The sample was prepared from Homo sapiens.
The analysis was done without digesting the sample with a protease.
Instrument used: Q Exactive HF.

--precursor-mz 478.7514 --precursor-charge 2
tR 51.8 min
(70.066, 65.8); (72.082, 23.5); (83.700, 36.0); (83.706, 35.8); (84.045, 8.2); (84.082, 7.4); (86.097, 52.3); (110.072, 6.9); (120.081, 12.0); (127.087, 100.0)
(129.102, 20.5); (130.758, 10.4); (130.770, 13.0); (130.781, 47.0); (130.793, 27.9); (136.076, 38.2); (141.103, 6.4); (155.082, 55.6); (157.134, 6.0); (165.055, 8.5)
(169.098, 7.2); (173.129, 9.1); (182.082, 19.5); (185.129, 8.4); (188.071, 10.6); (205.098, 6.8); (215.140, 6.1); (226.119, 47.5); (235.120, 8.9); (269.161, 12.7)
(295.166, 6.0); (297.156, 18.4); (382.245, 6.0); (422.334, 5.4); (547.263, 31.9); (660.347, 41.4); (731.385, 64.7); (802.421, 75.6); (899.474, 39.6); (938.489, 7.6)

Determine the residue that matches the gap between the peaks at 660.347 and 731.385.
The two peaks differ by 71.038; this matches alanine (A), residue mass 71.037.

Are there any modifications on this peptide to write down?
None.

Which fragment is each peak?
205.10: y1; 547.26: y4; 660.35: y5; 731.39: y6; 802.42: y7; 899.47: y8; 155.08: b2; 226.12: b3; 297.16: b4; 127.09: a2; 269.16: a4; 141.10: internal PA-CO; 157.13: internal AI-CO; 169.10: internal PA; 185.13: internal AI; 70.07: Imm-P; 84.05: Imm-E-H2O; 86.10: Imm-L/I

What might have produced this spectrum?
1) GPAAIREGW (prob. 99%)

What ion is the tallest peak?
That's a2 at m/z 127.087, in other words the first 2 residues (GP), charge 1+, minus CO.